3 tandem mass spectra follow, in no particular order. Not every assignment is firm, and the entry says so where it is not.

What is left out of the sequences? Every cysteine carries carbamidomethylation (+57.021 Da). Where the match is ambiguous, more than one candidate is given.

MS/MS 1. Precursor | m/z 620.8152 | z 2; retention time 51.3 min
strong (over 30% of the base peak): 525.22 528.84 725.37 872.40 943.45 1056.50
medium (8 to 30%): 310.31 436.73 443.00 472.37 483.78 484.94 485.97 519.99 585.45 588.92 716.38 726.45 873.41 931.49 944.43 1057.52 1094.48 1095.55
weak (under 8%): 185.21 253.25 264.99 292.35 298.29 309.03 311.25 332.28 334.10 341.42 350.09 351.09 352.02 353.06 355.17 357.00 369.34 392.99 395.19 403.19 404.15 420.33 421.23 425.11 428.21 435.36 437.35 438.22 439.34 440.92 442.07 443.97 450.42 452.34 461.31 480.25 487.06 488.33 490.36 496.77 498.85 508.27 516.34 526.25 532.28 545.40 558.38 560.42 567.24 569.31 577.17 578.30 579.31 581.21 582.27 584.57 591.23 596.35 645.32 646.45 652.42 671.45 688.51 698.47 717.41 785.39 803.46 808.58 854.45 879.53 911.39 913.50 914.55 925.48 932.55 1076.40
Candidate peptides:
1. ALLAM(ox)EASQYK, secure, 99%
Precursor error: -0.9 ppm | Matched intensity: 72% | Cleavages seen: 10 of 10
Ions assigned: y2 310.31 | y3 438.22 | y4 525.22 | y5 596.35 | y6 725.37 | y7 872.40 | y7^2 436.73 | y8 943.45 | y8^2 472.37 | y9 1056.50 | y9^2 528.84 | y10^2 585.45 | b2 185.21 | b3 298.29 | b4 369.34 | b5 516.34 | b6 645.32 | b7 716.38 | b8 803.46 | b9 931.49 | b10 1094.48 | y3-NH3 421.23 | y4-NH3 508.27 | y5-H2O 578.30 | y7-H2O 854.45 | y8-H2O 925.48 | y9-H2O^2 519.99 | b7-H2O 698.47 | b8-H2O 785.39 | b9-H2O 913.50 | a5 488.33 | y3 iso1 439.34 | y4 iso1 526.25 | b6 iso1 646.45 | b7 iso1 717.41 | y6 iso1 726.45 | y7 iso1 873.41 | b9-H2O iso1 914.55 | b9 iso1 932.55 | y8 iso1 944.43 | y9 iso1 1057.52 | b10 iso1 1095.55

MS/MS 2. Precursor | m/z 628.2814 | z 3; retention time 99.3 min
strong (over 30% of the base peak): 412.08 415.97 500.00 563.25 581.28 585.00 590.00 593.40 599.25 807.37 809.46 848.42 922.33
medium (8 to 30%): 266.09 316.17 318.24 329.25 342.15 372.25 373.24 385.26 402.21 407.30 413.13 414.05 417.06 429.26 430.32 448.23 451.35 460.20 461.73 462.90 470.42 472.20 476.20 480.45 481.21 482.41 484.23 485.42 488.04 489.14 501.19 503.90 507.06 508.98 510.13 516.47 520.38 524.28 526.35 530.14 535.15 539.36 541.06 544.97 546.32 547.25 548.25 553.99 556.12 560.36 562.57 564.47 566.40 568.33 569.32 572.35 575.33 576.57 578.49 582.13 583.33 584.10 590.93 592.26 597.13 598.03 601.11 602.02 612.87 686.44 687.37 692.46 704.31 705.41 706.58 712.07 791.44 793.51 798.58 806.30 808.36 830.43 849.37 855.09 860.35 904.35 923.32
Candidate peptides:
1. LM(ox)SLGWSGLDDEDCIR, secure, 98%
Precursor error: -0.7 ppm | Matched intensity: 19% | Cleavages seen: 10 of 15
Ions assigned: y3 448.23 | y4 563.25 | y6 807.37 | y7 922.33 | y12^2 712.07 | b6 704.31 | b7 791.44 | b8 848.42 | b14^2 798.58 | b15^2 855.09 | y7-H2O 904.35 | b8-H2O^2 415.97 | y6 iso1 808.36 | b8 iso1 849.37 | y7 iso1 923.32

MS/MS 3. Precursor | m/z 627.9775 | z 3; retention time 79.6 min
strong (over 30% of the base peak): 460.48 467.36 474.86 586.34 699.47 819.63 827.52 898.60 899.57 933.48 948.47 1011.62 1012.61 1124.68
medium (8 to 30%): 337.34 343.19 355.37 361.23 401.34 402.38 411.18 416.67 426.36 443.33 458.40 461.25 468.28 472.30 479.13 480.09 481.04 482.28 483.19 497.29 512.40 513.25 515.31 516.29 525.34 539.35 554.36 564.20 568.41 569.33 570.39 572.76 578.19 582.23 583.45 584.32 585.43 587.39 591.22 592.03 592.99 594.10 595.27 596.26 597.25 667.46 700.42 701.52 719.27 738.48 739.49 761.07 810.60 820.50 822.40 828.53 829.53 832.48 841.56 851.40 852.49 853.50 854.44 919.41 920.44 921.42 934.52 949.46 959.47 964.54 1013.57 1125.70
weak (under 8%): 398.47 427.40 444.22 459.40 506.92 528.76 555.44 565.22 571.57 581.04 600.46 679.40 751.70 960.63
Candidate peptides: not identified

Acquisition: Derived from Arabidopsis thaliana. Sample details: strain: Col-0; material: whole seedlings; genotype: overexpression of GFP-MRF7; treatment: GFP-Trap pull-down; time: 2 weeks; medium: half-strength MS agar; extract: GFP-Trap co-immunoprecipitate, in-gel trypsin digest. The peptides come from proteins digested with trypsin. How were the spectra acquired? On LTQ Orbitrap Velos, using CID. Fragment tolerance: 0.5 m/z.